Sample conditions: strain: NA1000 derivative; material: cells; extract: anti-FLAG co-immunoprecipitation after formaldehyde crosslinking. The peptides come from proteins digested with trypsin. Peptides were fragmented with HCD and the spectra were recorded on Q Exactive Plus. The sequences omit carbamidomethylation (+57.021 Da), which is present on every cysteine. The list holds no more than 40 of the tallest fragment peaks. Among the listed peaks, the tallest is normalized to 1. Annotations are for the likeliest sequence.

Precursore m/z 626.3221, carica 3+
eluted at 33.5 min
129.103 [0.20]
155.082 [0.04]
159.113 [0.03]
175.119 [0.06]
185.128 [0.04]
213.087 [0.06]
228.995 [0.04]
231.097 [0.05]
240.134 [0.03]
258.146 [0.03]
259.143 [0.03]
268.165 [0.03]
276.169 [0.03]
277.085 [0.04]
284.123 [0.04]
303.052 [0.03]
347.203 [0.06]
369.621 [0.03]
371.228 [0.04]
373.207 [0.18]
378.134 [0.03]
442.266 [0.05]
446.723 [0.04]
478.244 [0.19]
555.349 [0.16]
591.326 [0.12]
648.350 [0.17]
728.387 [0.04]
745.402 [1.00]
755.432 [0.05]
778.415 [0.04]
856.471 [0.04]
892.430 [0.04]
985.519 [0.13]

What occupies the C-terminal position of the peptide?
It is arginine (R).

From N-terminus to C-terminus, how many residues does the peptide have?
Its length is 17 residues.

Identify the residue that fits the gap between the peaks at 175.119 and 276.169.
The spacing of 101.050 matches threonine (T), whose residue mass is 101.048.

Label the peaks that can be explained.
175.119 = y1+; 276.169 = y2+; 347.203 = y3+; 478.244 = y4+; 591.326 = y5+; 648.350 = y6+; 745.402 = y7+; 373.207 = y7++; 892.430 = y8+; 446.723 = y8++; 258.146 = b2+; 371.228 = b3+; 442.266 = b4+; 555.349 = b5+; 755.432 = b7+; 856.471 = b8+; 985.519 = b9+; 259.143 = y2-NH3+; 240.134 = b2-H2O+; 155.082 = int. PG; 185.128 = int. IA; 213.087 = int. ET-H2O; 231.097 = int. ET; 268.165 = int. PGL; 277.085 = int. EM[Oxidation]; 378.134 = int. TEM[Oxidation]

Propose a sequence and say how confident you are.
{"KEIAIAETEM[Oxidation]PGLMATR": "high"}

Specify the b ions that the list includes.
b2, b3, b4, b5, b7, b8 and b9.

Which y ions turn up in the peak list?
y1, y2, y3, y4, y5, y6, y7 and y8.

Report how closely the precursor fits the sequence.
Against the calculated m/z of 626.3218, the error is +0.6 ppm.

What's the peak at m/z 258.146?
Ion b2+ is the peak at m/z 258.146: the first 2 residues (KE), charge 1+.